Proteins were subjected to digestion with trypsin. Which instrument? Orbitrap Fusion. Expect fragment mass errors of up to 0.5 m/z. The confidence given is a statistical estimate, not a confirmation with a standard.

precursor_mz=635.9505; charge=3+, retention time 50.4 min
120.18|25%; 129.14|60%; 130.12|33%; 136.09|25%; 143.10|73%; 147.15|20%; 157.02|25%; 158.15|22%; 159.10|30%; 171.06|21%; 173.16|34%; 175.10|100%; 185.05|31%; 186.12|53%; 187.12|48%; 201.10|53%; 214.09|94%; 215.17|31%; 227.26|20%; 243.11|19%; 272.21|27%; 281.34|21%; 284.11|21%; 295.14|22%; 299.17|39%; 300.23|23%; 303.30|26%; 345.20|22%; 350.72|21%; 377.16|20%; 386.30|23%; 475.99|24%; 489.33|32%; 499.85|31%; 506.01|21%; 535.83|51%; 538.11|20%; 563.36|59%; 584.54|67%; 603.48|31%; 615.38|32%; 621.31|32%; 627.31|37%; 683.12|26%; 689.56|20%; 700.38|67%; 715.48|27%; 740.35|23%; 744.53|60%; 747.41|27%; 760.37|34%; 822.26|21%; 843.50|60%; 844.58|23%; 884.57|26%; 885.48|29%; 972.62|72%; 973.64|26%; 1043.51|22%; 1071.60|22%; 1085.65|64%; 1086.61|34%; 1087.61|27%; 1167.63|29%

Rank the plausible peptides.
1. FM[Oxidation]NESNPWALHGMAER	very high, 99%

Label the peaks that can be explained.
175.10 is y1, 563.36 is y5, 700.38 is y6, 350.72 is y6²⁺, 884.57 is y8, 535.83 is y9²⁺, 1167.63 is y10, 584.54 is y10²⁺, 295.14 is b2, 740.35 is y13-H2O²⁺, 538.11 is b4 or y14³⁺, 120.18 is imm(F), 159.10 is imm(W)